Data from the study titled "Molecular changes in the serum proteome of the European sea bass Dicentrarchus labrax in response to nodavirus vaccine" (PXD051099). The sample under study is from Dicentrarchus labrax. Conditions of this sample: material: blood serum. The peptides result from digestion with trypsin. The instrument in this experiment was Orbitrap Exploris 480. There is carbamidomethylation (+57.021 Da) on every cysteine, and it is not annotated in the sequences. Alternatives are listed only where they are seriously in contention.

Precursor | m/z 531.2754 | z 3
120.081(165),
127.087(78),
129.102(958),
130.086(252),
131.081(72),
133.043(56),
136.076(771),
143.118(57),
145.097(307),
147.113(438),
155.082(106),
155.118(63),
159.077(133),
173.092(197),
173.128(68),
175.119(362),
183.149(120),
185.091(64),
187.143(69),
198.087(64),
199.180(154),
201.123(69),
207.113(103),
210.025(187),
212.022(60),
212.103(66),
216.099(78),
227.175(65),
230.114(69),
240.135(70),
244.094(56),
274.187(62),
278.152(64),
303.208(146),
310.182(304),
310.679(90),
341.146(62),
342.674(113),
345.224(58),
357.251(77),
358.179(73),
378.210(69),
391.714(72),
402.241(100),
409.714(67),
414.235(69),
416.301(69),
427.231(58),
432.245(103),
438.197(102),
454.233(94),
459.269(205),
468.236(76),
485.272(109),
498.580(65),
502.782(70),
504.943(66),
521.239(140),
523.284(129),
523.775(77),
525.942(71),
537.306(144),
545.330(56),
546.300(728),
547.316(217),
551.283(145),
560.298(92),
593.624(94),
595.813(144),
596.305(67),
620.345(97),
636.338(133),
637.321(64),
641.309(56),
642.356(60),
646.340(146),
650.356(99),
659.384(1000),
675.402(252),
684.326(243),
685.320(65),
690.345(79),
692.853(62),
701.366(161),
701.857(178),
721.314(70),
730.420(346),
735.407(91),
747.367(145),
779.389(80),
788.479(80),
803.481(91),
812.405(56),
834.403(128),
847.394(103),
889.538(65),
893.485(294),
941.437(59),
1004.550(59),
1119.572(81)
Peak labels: [(147.113, "y1 +K"), (303.208, "y2 +R"), (416.301, "y3 +I"), (675.402, "y5 +QM"), (788.479, "y6 +L"), (889.538, "y7 +T"), (1004.550, "y8 +D"), (502.782, "y8 2+"), (1119.572, "y9 +D"), (560.298, "y9 2+"), (595.813, "y10 2+ +A"), (646.340, "y11 2+ +T"), (173.092, "b2 +AT"), (129.102, "y1-H2O"), (130.086, "y1-NH3"), (551.283, "y9-H2O 2+"), (637.321, "y11-H2O 2+"), (701.366, "y12-H2O 2+"), (701.857, "y12-NH3 2+"), (155.082, "b2-H2O"), (145.097, "a2")]
Rank 1: ATQTADDTLQMIRK - firm
Mods: none; Elemental formula: C65H114N20O24S; Precursor error: +0.5 ppm; Matched intensity: 28%; Backbone bonds with an ion: 11 of 13; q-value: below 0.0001; Measured neutral mass: 1590.804 Da